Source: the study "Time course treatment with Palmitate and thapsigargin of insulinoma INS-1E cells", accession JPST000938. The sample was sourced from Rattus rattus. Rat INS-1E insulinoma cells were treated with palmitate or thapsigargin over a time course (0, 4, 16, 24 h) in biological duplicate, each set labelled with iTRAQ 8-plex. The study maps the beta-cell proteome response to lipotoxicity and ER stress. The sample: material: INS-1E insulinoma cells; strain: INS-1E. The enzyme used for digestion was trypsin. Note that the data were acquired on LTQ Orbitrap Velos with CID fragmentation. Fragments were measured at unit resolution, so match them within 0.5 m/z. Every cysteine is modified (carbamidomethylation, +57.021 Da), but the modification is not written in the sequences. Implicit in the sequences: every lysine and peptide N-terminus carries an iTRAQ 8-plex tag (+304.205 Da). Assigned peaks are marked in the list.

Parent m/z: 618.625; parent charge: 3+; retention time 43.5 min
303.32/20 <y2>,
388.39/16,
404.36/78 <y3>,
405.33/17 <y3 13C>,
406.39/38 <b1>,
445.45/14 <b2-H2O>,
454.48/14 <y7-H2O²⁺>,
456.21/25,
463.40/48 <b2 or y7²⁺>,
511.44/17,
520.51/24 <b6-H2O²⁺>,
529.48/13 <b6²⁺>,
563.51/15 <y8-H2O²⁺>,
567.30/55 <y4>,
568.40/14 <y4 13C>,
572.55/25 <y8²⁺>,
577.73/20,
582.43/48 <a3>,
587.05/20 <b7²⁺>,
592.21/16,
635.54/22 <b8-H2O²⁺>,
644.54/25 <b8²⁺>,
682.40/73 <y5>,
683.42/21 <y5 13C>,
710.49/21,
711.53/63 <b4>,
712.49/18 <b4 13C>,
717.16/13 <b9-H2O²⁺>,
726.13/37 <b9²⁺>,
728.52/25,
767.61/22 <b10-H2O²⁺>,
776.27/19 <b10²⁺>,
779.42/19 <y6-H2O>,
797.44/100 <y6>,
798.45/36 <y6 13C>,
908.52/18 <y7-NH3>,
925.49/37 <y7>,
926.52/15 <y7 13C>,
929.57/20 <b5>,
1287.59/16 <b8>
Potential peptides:
- TGFTW[Dioxidation]QDDYTQR - 90%
Modifications: dioxidation on W5
Molecular formula: C74[13C]7H116N21[15N]O28
Intensity explained: 88%
Backbone bonds with an ion: 8 of 11
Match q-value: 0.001
From protein: Receptor-type tyrosine-protein phosphatase N2 (Ptprn2, Q63475)
Location: 91-102
Observed mass: 1852.853 Da
Order taken from the database: G2-T4, Q11-R12